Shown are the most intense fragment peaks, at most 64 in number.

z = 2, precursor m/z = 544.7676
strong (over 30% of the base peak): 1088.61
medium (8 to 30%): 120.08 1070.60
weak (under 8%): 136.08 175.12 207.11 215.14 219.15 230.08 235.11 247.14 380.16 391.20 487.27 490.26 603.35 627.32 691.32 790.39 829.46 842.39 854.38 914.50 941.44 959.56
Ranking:
1. FVTDNTYTK: possible
Neutral mass: 1087.521 Da
Fragment assignments:
m/z 120.08: imm. F
m/z 136.08: imm. Y
m/z 219.15: a2
m/z 247.14: b2
m/z 842.39: y7

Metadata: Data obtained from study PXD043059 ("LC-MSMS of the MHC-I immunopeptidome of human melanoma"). The sample was taken from Homo sapiens. Recorded for this sample: extract: MHC class I immunoprecipitated peptides. Enzyme field: none; sample not digested. The data come from orbitrap.